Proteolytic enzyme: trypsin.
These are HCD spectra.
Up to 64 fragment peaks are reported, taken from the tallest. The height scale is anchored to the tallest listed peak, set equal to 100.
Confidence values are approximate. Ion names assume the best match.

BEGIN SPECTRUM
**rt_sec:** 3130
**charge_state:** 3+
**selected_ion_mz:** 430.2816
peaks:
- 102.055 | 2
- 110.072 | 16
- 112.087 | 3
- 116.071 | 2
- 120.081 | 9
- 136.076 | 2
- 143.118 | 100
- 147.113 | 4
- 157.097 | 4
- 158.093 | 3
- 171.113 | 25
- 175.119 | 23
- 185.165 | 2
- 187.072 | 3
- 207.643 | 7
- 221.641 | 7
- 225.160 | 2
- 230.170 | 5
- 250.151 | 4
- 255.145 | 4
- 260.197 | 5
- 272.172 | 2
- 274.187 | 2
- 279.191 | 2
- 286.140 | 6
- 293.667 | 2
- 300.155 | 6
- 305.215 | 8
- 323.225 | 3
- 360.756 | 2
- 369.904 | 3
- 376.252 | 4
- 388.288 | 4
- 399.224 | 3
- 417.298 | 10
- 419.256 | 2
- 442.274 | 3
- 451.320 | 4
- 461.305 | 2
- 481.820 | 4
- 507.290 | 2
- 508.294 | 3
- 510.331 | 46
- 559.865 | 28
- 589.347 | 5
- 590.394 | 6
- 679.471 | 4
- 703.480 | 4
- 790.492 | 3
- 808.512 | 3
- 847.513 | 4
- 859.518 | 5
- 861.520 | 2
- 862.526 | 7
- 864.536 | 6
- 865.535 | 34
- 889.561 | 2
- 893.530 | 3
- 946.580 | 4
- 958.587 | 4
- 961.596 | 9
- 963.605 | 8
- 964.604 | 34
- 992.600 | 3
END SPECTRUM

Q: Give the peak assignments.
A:
* 175.12 = y1
* 360.76 = y3++
* 417.30 = y4++
* 481.82 = y5++
* 510.33 = y6++
* 559.87 = y7++
* 171.11 = b2
* 158.09 = y1-NH3
* 590.39 = y2-NH3
* 703.48 = y3-NH3
* 143.12 = a2
* 157.10 = internal VG
* 187.07 = internal GE
* 286.14 = internal VGE
* 300.16 = internal GEI
* 399.22 = internal LVGE
* 102.06 = imm(E)
* 112.09 = imm(R-NH3)
* 305.22 = tag ion

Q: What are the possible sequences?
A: GLVGEIIK[TMTpro]R, 0.99

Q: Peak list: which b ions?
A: b2.

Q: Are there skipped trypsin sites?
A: 1 found, after K8.

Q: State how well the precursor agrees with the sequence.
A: Expected m/z 430.2806; deviation +2.4 ppm.